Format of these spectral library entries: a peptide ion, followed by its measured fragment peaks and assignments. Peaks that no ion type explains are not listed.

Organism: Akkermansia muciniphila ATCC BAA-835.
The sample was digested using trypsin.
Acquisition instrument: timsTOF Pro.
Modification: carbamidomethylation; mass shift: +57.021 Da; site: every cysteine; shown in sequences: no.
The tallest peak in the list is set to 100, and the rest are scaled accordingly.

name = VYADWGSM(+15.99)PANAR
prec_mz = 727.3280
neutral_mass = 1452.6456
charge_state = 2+
1. 235.144  26 a2
2. 246.157  5 y2
3. 263.139  27 b2
4. 334.176  11 b3
5. 350.134  13 YAD internal
6. 360.201  9 y3
7. 449.202  30 b4
8. 511.259  4 y5-NH3
9. 528.286  88 y5
10. 536.211  10 YADW internal
11. 551.739  6 y10-H2O(2+)
12. 607.286  18 a5
13. 611.325  4 y6-CH4SO
14. 635.278  10 b5
15. 664.305  4 a6
16. 675.323  19 y6
17. 692.301  11 b6
18. 698.357  3 y7-CH4SO
19. 755.377  24 y8-CH4SO
20. 761.324  4 b7-H2O
21. 762.353  29 y7
22. 779.328  5 b7
23. 819.374  100 y8
24. 908.362  2 b8-H2O
25. 926.368  9 b8
26. 941.457  8 y9-CH4SO
27. 987.448  5 y9-H2O
28. 988.433  3 y9-NH3
29. 1005.457  51 y9
30. 1056.487  2 y10-CH4SO
31. 1120.480  29 y10
32. 1191.518  47 y11
33. 1354.576  22 y12
34. 1453.644  69 parent
P(correct): 0.99

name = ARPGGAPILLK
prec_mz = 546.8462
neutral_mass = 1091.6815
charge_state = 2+
1. 260.197  1 y2
2. 373.281  3 y3
3. 433.280  2 y9(2+)
4. 510.276  8 b6
5. 607.331  3 b7
6. 692.417  8 a8
7. 720.411  21 b8
8. 805.500  5 a9
9. 833.497  15 b9
10. 865.549  4 y9
11. 918.586  2 a10
12. 946.576  3 b10
13. 1092.686  100 parent
P(correct): 0.99